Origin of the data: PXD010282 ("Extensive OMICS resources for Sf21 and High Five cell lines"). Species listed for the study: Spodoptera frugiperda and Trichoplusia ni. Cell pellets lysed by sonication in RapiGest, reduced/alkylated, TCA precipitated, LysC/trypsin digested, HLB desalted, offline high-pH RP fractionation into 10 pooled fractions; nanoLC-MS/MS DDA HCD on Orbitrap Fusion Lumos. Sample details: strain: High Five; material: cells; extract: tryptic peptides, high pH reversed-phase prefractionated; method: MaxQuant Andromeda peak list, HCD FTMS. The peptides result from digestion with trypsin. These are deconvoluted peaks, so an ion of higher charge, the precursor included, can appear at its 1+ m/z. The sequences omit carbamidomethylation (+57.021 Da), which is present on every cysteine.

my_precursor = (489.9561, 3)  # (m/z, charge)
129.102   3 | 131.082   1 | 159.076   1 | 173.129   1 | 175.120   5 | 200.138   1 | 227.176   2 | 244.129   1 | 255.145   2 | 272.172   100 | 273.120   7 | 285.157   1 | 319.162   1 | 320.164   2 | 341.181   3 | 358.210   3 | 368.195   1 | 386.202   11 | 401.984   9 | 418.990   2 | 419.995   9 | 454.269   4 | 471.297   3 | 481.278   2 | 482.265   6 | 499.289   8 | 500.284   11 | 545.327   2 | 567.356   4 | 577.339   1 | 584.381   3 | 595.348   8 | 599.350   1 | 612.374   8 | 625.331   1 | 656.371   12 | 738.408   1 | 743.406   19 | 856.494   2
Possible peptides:
* TGNILLLSGVIDPR 99%
Modifications: none
Formula: C65H114N18O20
Calculated monoisotopic mass: 1466.8457 Da
Precursor mass error: +0.5 ppm
Matched intensity: 83%
Backbone bonds with an ion: 11 of 13
Taxon: Trichoplusia ni
Measured neutral mass: 1466.846 Da
Fragment assignments:
* 131.082 = a2
* 159.076 = b2
* 175.120 = y1
* 227.176 = int IL
* 244.129 = int SGV
* 255.145 = y2-NH3
* 272.172 = y2
* 273.120 = b3
* 285.157 = int GNI
* 358.210 = a4
* 368.195 = b4-H2O
* 386.202 = b4
* 471.297 = a5
* 481.278 = b5-H2O
* 482.265 = b5-NH3
* 499.289 = b5
* 500.284 = y4
* 584.381 = a6
* 595.348 = b6-NH3
* 599.350 = y5
* 612.374 = b6
* 656.371 = y6
* 743.406 = y7
* 856.494 = y8